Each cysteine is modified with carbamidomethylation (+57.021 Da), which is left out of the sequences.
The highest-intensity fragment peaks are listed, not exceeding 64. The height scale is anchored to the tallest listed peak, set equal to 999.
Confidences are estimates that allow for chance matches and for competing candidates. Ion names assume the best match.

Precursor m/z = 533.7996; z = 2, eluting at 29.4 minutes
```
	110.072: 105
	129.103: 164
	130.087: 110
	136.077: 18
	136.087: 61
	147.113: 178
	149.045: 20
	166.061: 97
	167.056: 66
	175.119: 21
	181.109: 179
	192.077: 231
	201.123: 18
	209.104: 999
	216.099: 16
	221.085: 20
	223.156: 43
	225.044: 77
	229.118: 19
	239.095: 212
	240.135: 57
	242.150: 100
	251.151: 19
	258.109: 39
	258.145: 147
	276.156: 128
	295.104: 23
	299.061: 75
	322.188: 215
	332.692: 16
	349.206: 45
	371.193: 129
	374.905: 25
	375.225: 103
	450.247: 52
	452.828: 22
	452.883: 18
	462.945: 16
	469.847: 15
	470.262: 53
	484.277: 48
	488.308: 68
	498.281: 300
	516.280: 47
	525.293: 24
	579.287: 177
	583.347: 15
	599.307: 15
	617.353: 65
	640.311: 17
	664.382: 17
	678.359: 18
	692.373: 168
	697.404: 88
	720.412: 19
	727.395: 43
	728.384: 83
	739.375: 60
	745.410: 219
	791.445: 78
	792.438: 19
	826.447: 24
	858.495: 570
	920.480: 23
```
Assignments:
y1 +K	147.113
y2 +E	276.156
y3 +V	375.225
y4 +I	488.308
y5 +E	617.353
y6 +Q	745.410
y7 +I	858.495
y8^2+ +H	498.281
b2 +AH	209.104
b3 +I	322.188
b4 +Q	450.247
b5 +E	579.287
b6 +I	692.373
b7 +V	791.445
b8 +E	920.480
y1-H2O	129.103
y1-NH3	130.087
y2-H2O	258.145
y6-H2O	727.395
y6-NH3	728.384
a2	181.109
a6	664.382
internal VE-CO	201.123
internal HI-CO	223.156
internal VE	229.118
internal IQ	242.150
internal HI	251.151
internal QE	258.109
internal IQE	371.193
internal QEIV	470.262
internal IQEI	484.277
Imm-H	110.072
Best hit: AHIQEIVEK
Posterior probability: 99%
Explained intensity: 76%
Backbone bonds with an ion: 8 of 8
From protein: Nicotinamide/nicotinic acid mononucleotide adenylyltransferase 3 (NMNAT3, Q96T66)
Residues: 151-159
Measured neutral mass: 1065.585 Da
Residues whose order the peaks leave open: none

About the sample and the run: Organism: Homo sapiens. Fragmentation by HCD.